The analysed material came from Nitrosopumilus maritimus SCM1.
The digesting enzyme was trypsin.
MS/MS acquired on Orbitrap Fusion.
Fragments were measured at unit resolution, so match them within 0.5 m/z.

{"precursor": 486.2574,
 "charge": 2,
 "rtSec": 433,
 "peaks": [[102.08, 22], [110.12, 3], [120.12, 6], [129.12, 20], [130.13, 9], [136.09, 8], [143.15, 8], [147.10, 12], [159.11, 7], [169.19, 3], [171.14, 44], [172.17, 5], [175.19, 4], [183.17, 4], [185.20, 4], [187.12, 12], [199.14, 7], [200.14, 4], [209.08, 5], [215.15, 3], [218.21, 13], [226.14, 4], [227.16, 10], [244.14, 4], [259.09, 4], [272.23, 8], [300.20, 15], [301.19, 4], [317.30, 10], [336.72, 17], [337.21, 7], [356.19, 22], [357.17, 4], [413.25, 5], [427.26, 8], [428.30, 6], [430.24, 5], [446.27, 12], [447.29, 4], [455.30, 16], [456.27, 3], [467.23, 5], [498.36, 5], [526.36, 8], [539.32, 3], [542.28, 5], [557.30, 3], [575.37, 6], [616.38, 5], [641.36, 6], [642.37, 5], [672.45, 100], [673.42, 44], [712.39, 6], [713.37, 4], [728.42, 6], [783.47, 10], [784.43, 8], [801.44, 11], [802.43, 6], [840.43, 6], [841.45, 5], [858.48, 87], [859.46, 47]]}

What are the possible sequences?
IGEPEEVAK, 99%

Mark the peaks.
{"y1+": 147.10, "y2+": 218.21, "y3+": 317.30, "y4+": 446.27, "y5+": 575.37, "y6+": 672.45, "y6++": 336.72, "y7+": 801.44, "y8+": 858.48, "b2+": 171.14, "b3+": 300.20, "b5+": 526.36, "y1-H2O+": 129.12, "y5-H2O+": 557.30, "y7-H2O+": 783.47, "y8-H2O+": 840.43, "a2+": 143.15, "a3+": 272.23, "y4+ iso1": 447.29, "y6+ iso1": 673.42, "y7+ iso1": 802.43, "y8+ iso1": 859.46}